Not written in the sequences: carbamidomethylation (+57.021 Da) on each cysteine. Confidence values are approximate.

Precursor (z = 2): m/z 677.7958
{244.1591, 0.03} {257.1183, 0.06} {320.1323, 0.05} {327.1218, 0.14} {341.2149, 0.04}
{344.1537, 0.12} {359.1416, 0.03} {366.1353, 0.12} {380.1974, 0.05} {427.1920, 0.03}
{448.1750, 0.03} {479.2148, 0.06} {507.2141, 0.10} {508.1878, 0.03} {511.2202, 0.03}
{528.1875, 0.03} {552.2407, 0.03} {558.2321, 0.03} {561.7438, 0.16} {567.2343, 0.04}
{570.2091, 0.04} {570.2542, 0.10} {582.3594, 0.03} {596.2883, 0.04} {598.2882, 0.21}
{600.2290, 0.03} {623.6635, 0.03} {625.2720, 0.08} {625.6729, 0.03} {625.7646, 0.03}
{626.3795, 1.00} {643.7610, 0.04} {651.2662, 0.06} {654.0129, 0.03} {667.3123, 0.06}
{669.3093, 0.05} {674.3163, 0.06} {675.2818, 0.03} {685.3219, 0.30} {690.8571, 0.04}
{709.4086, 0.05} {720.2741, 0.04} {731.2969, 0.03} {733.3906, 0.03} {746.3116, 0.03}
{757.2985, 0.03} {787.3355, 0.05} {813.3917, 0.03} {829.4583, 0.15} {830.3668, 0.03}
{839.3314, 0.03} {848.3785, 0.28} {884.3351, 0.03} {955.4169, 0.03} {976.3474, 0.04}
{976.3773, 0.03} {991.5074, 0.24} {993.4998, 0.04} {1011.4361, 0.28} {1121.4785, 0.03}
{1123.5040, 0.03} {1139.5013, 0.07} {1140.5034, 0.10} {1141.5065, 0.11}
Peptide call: SQQYYSN(deam)AQHK, probability 50%; alternatively SQQYYSNAQ(deam)HK, probability 30%
Localization is not certain.
Matched peaks (first sequence): 344.15 -> b_3; 507.21 -> b_4; 561.74 -> y_9-NH3²⁺; 570.25 -> y_9²⁺; 598.29 -> y_5; 625.27 -> y_10-H2O²⁺; 625.76 -> y_10-NH3²⁺; 667.31 -> y_6-H2O; 685.32 -> y_6; 830.37 -> y_7-H2O; 848.38 -> y_7; 1011.44 -> y_8; 1121.48 -> y_9-H2O; 1139.50 -> y_9

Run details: Conditions of this sample: organism: Macaca fascicularis; material: sperm. Enzyme used for proteolysis: trypsin. What were the spectra measured on? timsTOF Pro.